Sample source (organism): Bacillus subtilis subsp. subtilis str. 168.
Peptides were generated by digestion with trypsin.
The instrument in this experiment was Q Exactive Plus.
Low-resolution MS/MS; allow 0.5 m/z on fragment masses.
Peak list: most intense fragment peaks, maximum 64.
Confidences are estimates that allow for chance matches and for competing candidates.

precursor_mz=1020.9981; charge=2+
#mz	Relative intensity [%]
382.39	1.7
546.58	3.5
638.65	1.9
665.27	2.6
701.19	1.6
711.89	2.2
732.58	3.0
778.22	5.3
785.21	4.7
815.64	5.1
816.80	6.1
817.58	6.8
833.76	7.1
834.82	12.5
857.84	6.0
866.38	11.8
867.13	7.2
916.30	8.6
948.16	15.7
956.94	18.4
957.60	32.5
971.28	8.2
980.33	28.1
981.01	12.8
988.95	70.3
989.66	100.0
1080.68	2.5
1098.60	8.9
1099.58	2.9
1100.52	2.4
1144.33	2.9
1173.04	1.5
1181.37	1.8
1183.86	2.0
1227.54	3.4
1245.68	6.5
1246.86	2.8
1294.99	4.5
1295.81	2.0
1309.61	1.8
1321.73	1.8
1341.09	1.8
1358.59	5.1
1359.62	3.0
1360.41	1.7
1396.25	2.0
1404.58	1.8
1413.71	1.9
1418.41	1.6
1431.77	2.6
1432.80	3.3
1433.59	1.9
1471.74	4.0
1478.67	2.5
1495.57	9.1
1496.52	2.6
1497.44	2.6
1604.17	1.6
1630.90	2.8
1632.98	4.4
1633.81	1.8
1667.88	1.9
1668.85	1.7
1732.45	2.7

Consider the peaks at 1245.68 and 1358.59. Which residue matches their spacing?
The gap is 112.91, which matches leucine or isoleucine (L/I), residue mass 113.08.

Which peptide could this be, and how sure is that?
M[Oxidation]YTGTILM[Oxidation]HQTSVHVYK (0.99)

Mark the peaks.
866.38: y15(2+) or b15(2+); 1495.57: b13; 1098.60: y9; 1245.68: y10; 1358.59: y11; 1632.98: b14; 1471.74: y12; 546.58: y4; 1227.54: y10-H2O; 732.58: y6; 1359.62: y11 iso1; 1099.58: y9 iso1; 1246.86: y10 iso1; 1496.52: b13 iso1; 665.27: b6-H2O; 1478.67: b13-NH3; 1309.61: b11; 1633.81: b14 iso1